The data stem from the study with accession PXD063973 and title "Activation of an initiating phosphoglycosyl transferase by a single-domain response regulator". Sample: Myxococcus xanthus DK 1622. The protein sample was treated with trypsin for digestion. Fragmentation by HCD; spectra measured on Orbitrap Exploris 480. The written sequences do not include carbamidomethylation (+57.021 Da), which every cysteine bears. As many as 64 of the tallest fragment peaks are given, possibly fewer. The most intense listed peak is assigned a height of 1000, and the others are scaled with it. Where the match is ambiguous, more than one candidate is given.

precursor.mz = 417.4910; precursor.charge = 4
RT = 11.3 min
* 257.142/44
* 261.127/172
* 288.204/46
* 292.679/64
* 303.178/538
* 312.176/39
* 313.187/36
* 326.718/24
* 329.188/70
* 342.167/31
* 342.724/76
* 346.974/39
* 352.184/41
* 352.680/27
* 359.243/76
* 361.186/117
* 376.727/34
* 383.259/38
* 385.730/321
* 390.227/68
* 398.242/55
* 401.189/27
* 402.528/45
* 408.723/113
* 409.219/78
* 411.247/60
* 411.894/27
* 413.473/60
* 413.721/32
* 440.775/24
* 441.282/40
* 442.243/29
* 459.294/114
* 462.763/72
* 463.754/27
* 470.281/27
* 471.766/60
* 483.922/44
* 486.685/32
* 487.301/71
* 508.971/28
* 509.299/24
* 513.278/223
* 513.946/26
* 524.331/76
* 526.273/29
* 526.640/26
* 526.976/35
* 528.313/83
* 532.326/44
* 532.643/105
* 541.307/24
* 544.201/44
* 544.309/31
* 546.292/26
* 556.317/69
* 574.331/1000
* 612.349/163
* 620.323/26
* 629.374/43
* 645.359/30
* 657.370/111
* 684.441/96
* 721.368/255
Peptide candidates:
1. AARVDVIEEPKPSKK - 0.99
Elemental formula: C73H127N21O23; Precursor mass error: -3.9 ppm; Explained intensity: 22%; Bond coverage: 7 of 14; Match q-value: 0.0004; Source protein: Large ribosomal subunit protein bL19 (rplS, Q1D6I1); Protein positions: 108-122; Protein's organism: Myxococcus xanthus; Order taken from the database: R3-D5, P10-K11, P12-K15
Matched peaks:
- y4, 459.29
- y6, 684.44
- y6^2+, 342.72
- y8^2+, 471.77
- y9^2+, 528.31
- y13^3+, 508.97
- y14^3+, 532.64
- b5, 513.28
- b5^2+, 257.14
- b6, 612.35
- y4-H2O, 441.28
- y7-H2O^2+, 398.24
- y8-H2O^2+, 462.76
- internal KPS, 313.19
- internal ARVD, 442.24
Further peaks fit a co-eluting peptide: LM[Oxidation]SQALR, 2+, precursor 417.73. Ions: b2 261.13, y2 288.20, y3 359.24, y4 487.30, y5 574.33, y6 721.37